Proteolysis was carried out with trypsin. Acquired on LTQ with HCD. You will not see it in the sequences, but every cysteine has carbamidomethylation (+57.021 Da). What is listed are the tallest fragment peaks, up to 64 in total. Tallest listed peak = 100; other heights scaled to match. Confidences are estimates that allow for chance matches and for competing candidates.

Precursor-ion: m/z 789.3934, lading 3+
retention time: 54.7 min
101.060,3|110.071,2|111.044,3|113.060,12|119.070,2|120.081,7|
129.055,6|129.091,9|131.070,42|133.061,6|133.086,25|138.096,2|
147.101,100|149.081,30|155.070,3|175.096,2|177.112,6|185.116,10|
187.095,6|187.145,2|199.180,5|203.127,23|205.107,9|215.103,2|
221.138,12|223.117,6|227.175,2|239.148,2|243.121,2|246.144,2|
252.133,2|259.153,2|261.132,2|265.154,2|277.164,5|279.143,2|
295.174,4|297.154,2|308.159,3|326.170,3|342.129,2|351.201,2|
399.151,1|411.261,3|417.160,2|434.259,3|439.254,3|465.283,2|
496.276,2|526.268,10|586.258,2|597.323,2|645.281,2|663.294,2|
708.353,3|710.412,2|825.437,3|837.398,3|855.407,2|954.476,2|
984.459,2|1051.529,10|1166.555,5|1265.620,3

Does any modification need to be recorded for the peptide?
Yes, namely cyclisation to pyroglutamate on the N-terminus.

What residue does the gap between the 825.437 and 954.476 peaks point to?
The spacing comes out at 129.039. That corresponds to glutamate (E), residue mass 129.043.

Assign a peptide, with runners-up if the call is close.
(-17.03)-QTLLGTEEFVVDPEDYITSVK (confidence 0.99)

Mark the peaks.
434.26 y4; 710.41 y6; 825.44 y7; 954.48 y8; 1051.53 y9; 526.27 y9++; 1166.56 y10; 1265.62 y11; 326.17 b3; 439.25 b4; 496.28 b5; 597.32 b6; 855.41 b8; 308.16 b3-H2O; 708.35 b7-H2O; 837.40 b8-H2O; 984.46 b9-H2O; 411.26 a4; 120.08 imm. F

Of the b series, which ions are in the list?
b3, b4, b5, b6 and b8.

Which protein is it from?
Jacalin-related lectin 35 (JAL35, O04309), residues 58 to 78; number of other genes with the same peptide: 3.